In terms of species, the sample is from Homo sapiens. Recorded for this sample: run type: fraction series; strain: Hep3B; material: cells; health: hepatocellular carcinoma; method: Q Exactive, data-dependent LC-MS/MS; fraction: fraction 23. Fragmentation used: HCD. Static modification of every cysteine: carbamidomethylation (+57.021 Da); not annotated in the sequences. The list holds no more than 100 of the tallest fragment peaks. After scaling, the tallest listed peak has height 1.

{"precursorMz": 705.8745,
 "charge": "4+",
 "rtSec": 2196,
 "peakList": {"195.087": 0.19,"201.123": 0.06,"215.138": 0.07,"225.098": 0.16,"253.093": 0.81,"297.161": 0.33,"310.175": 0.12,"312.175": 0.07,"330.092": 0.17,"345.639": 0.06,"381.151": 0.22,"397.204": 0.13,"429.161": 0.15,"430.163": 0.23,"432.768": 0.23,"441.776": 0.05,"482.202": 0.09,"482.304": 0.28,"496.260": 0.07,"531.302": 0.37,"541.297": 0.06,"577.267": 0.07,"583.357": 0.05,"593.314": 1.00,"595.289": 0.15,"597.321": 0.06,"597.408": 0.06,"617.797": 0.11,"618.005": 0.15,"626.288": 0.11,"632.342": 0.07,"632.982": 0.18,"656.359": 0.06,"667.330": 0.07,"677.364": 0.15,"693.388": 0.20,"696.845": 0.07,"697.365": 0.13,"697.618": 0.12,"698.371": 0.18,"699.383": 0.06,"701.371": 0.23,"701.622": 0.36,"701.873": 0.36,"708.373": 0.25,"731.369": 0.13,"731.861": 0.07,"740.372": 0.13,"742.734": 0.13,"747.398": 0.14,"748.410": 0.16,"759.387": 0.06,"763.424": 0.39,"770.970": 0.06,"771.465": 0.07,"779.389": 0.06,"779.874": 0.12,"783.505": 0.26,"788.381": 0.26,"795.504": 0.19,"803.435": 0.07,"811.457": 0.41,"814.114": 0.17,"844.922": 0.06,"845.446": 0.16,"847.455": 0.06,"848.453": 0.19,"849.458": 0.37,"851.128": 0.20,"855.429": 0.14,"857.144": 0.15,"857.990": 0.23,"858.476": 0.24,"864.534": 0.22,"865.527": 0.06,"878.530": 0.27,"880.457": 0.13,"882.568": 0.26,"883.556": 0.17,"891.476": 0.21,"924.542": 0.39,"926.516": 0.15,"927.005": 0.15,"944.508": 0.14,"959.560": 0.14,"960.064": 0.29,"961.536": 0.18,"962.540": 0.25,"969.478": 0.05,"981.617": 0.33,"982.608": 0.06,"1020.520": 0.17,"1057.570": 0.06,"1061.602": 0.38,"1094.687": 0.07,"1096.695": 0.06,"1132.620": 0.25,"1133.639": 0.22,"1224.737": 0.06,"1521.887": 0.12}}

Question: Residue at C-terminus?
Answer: It is lysine (K).

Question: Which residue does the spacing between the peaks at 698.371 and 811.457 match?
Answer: Measured gap 113.086 versus residue mass 113.084: a match to leucine or isoleucine (L/I).

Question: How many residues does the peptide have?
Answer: Its length is 25 residues.

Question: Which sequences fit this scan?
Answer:
- DHQTILFNHGAVQNIAHLLTSLSYK [99%]

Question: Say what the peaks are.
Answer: 253.093 = b2+, 811.457 = y7+, 924.542 = y8+, 1061.602 = y9+, 849.458 = y16-NH3++, 531.302 = y9++, 701.622 = precursor-NH3++++, 701.873 = precursor-NH3++++ isotope, 788.381 = b14++, 1132.620 = y10+, 708.373 = b6+, 701.371 = precursor-H2O++++, 857.990 = y16++, 381.151 = b3+, 195.087 = int. HG, 698.371 = y6+, 632.982 = b17+++, 814.114 = y22+++, 225.098 = a2+, 618.005 = y17+++, 595.289 = b5+, 926.516 = y17++, 855.429 = b7+, 731.369 = b13++, 397.204 = y3+, 880.457 = b16++, 742.734 = y20+++, 779.874 = b14-NH3++, 310.175 = y2+, 617.797 = b11++, 482.202 = b4+, 667.330 = b12++, 577.267 = b5-H2O+, 215.138 = int. TI, 779.389 = b14-H2O++, 201.123 = int. SL, 844.922 = b15++, 597.321 = y5+, 969.478 = b8+

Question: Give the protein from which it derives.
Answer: Armadillo repeat-containing protein 8 (ARMC8, Q8IUR7), residues 179 to 203.

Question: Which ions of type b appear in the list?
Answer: b2, b3, b4, b5, b6, b7, b8, b11, b12, b13, b14, b15, b16 and b17.